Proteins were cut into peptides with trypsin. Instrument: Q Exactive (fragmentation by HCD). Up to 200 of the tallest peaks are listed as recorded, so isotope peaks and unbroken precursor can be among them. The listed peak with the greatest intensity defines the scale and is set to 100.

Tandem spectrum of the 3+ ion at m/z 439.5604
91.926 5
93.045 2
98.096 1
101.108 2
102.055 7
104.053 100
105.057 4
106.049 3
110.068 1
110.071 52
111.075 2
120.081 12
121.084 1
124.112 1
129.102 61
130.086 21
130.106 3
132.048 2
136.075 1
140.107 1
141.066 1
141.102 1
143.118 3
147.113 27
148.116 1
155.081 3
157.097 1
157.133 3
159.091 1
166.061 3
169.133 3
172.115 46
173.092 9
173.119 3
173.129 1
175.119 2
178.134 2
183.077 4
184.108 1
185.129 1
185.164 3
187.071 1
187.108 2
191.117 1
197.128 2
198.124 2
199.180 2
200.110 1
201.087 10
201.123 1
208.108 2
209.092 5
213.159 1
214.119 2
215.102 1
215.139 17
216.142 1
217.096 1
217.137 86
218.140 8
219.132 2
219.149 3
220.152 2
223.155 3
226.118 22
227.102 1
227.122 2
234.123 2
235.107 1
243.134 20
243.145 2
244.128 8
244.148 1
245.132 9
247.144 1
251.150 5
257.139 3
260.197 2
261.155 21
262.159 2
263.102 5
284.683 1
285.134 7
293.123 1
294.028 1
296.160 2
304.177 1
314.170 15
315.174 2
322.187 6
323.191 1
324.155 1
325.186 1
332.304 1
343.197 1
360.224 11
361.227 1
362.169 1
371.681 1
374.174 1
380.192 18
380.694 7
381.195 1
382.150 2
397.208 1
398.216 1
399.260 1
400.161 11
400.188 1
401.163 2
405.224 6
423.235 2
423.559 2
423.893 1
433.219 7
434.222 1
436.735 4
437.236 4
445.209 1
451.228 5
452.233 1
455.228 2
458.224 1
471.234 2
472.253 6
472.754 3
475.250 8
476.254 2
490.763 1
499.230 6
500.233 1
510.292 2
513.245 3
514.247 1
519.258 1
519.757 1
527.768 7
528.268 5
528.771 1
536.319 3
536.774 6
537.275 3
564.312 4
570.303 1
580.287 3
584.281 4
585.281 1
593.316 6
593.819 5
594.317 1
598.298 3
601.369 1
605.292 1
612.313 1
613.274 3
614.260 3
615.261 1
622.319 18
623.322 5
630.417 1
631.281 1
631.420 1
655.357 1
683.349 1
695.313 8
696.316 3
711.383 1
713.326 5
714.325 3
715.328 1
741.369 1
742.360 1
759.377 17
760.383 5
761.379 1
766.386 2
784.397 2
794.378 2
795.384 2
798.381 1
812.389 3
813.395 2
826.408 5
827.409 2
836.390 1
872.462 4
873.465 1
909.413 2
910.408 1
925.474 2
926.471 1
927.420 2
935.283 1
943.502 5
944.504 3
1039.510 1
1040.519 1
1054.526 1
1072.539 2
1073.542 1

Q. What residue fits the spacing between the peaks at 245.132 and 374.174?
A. The observed gap, 129.042, agrees with the residue mass of glutamate (E), 129.043.

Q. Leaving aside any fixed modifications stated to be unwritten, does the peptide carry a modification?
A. No.

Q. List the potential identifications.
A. MLEALHFDVNK
Est. probability: 99%

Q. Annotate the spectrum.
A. M immonium at 104.053, a2+ at 217.137, y1-H2O+ at 129.102, H immonium at 110.071, y1+ at 147.113, y2+ at 261.155, y1-NH3+ at 130.086, int(LE) at 243.134, y6++ at 380.192, y5+ at 622.319, y6+ at 759.377, int(LE-CO) at 215.139, int(LEA) at 314.170, F immonium at 120.081, y3+ at 360.224, int(HFD) at 400.161, int(EA) at 201.087, b2+ at 245.132, int(EA-CO) at 173.092, a2+ isotope at 218.140, y4+ at 475.250, y2-NH3+ at 244.128, int(HF) at 285.134, E immonium at 102.055, y9-H2O++ at 527.768, y6++ isotope at 380.694, y8++ at 472.253, y9++ at 536.774, int(HFDV) at 499.230, y10++ at 593.316, int(ALH) at 322.187, int(EALH) at 451.228, int(LH) at 251.150, y6+ isotope at 760.383, y9-H2O++ isotope at 528.268, int(FD) at 263.102, y10++ isotope at 593.819, y5+ isotope at 623.322, y8+ at 943.502, y7++ at 436.735, y7+ at 872.462, y7++ isotope at 437.236, M immonium isotope at 105.057, int(EA-H2O) at 183.077, y9++ isotope at 537.275, y8+ isotope at 944.504, int(AL-CO) at 157.133, int(LH-CO) at 223.155, int(HF-CO) at 257.139, y8++ isotope at 472.754, int(LHFD) at 513.245, y1-H2O+ isotope at 130.106, y2-H2O+ at 243.145, int(LEA-H2O) at 296.160, H immonium isotope at 111.075, y4+ isotope at 476.254, K immonium at 101.108, int(HFD) isotope at 401.163, int(DV-CO) at 187.108, int(VN) at 214.119, int(LEA) isotope at 315.174, y2+ isotope at 262.159, y9+ at 1072.539, y9-H2O++ 2nd isotope at 528.771, int(DV) at 215.102, y3+ isotope at 361.227, int(HFDV) isotope at 500.233, int(AL) at 185.129, y6++ 2nd isotope at 381.195, y6-H2O+ at 741.369, y10++ 2nd isotope at 594.317, int(LE-CO) isotope at 216.142, y3-NH3+ at 343.197, int(LHFD) isotope at 514.247, y7+ isotope at 873.465, int(FDV) at 362.169, y9+ isotope at 1073.542, int(ALH) isotope at 323.191, y1+ isotope at 148.116, b9-H2O++ at 519.757, y6-NH3++ at 371.681, b3+ at 374.174, y4-NH3+ at 458.224, y5-NH3+ at 605.292, int(LHF) at 398.216, F immonium isotope at 121.084, y9-H2O+ at 1054.526, int(FD-CO) at 235.107, b4+ at 445.209, y2-H2O+ isotope at 244.148, int(EALH) isotope at 452.233

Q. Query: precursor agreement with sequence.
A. m/z (calc) = 439.5604; error = -0.1 ppm.

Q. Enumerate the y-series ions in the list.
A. y1, y2, y3, y4, y5, y6, y7, y8, y9 and y10.

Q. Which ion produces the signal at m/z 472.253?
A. The annotation at m/z 472.253 is y8++, which stands for the last 8 residues (ALHFDVNK), charge 2+.